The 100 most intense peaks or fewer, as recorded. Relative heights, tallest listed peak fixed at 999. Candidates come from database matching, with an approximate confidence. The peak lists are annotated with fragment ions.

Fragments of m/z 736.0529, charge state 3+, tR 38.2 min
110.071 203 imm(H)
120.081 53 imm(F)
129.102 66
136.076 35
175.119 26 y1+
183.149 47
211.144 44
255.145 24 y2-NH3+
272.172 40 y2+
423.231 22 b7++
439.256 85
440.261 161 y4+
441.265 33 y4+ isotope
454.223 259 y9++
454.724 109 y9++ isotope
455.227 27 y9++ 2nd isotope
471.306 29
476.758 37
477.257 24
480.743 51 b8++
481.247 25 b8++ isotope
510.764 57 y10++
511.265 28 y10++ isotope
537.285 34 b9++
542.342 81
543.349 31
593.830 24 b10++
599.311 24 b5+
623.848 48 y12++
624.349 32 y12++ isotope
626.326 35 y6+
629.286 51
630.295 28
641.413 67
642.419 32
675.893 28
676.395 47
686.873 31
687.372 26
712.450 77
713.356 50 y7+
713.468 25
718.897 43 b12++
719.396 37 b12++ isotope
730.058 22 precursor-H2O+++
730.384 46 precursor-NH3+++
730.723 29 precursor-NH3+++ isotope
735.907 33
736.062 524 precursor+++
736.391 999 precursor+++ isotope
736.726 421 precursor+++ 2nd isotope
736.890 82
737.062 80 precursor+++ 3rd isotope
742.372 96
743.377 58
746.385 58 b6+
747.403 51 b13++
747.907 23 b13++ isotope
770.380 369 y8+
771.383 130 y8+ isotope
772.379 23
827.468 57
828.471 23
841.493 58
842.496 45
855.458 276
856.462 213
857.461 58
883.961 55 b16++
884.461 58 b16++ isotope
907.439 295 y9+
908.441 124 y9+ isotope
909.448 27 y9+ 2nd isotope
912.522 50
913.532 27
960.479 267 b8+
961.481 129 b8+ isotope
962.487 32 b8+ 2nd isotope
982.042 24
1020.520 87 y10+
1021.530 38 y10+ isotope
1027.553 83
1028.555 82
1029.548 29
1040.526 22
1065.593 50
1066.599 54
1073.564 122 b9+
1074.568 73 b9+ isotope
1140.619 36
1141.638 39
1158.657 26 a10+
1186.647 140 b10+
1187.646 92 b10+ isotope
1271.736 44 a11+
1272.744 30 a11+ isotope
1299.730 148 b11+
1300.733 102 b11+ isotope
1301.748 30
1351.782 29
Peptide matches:
#1 RLEEAFVDILIHGSGEPAPR [high, 90%]
Chemical formula: C98H156N28O30
Monoisotopic mass: 2205.1542 Da
Precursor mass error: -7.9 ppm
Bonds covered: 13 of 19
Species: Akkermansia muciniphila
Precursor neutral mass: 2205.137 Da
Residues whose order the peaks leave open: R1-A5, G15-E16, P17-A18
Likely co-fragmented peptide: REVEDLLPLLDAEAVAARPK, charge 3, m/z 735.75; its peaks: y4+ 471.306, y5+ 542.342, b5+ 629.286, y6+ 641.413, y7+ 712.450, b6+ 742.372, y8+ 841.493, b7+ 855.458, y9+ 912.522, y10+ 1027.553, b9+ 1065.593

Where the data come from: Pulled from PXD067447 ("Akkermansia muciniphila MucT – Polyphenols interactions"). Source species: Akkermansia muciniphila ATCC BAA-835. The protease here was trypsin. Mass spectrometer Orbitrap Exploris 480, fragmentation HCD.